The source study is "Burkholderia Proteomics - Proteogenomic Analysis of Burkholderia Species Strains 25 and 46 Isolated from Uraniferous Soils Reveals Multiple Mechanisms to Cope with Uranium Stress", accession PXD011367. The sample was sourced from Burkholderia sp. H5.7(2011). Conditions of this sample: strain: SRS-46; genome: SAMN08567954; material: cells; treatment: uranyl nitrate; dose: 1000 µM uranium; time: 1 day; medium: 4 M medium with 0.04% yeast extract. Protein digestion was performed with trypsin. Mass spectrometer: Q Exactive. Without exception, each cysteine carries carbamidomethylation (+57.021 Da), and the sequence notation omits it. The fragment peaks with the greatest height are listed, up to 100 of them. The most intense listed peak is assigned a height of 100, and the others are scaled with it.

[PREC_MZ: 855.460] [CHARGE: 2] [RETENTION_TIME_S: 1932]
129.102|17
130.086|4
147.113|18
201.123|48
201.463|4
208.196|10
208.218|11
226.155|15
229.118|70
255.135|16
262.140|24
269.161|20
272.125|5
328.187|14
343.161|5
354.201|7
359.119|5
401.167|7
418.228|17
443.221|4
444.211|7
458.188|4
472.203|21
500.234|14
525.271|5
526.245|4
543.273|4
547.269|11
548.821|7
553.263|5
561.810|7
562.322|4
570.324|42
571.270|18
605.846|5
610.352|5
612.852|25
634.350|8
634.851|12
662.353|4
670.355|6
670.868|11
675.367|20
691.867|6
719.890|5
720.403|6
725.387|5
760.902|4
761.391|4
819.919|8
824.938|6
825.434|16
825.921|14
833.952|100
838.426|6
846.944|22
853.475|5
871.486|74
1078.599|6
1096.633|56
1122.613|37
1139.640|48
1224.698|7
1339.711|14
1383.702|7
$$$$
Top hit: DLVDGAPK[Carbamyl]PVKEGVDK
Reliability: very likely
PTMs: carbamylation on K8; Chemical formula: C74H124N20O26; Backbone bonds with an ion: 11 of 15; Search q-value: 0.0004; Observed mass: 1708.905 Da
Peak annotations: 129.102 y1-H2O, 130.086 y1-NH3, 147.113 y1, 201.123 a2, 229.118 b2, 262.140 y2, 269.161 int. PK[Carbamyl], 272.125 int. VDG, 328.187 b3, 343.161 int. VDGA, 401.167 int. EGVD, 418.228 y4, 500.234 b5, 543.273 a6, 547.269 y5, 553.263 b6-H2O, 561.810 y10-NH3²⁺, 570.324 y10²⁺, 571.270 b6, 605.846 y11²⁺, 610.352 int. PVKEGV, 634.350 y12²⁺, 634.851 y12²⁺ 13C, 675.367 y6, 691.867 y13²⁺, 846.944 precursor-NH3²⁺, 853.475 y8-H2O, 871.486 y8, 1122.613 y10-NH3, 1139.640 y10